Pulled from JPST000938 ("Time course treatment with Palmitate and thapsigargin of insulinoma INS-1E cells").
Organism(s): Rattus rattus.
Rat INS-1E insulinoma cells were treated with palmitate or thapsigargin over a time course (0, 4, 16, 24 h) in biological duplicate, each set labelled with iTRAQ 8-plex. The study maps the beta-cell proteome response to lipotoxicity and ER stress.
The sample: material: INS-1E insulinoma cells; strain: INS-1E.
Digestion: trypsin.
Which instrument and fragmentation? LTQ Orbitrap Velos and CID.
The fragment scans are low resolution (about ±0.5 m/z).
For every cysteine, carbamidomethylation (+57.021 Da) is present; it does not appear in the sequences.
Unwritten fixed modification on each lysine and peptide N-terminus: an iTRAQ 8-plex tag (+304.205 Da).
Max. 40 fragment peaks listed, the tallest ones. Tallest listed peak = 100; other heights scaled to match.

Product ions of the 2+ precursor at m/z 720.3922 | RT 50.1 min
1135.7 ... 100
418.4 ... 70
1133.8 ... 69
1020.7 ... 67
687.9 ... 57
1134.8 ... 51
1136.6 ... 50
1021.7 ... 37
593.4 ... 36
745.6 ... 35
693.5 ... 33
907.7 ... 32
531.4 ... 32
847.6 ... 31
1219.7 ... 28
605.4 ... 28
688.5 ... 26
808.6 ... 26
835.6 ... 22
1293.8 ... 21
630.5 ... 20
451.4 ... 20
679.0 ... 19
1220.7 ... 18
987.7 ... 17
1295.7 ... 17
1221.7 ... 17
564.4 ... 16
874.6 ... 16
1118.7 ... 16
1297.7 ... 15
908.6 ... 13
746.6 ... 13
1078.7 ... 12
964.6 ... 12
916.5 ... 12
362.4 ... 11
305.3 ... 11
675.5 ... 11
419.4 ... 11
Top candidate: GNELESIAFR
P(correct): 99%
PTMs: only the fixed ones
Calculated mass: 1438.7723 Da
Precursor mass error: -1.7 ppm
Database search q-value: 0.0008
Source protein: Telomerase-binding protein EST1A (Smg6, A6HGP2)
Protein positions: 1385-1394
Order taken from the database: L4-E5, S6-A8, F9-R10
Fragment annotation: 305.3 (y(2)-NH3) | 362.4 (b(1)) | 418.4 (y(7)^2) | 593.4 (y(5)) | 605.4 (b(3)) | 835.6 (y(7)) | 847.6 (b(5)) | 916.5 (b(6)-H2O) | 964.6 (y(8)) | 1078.7 (y(9)) | 1118.7 (b(8))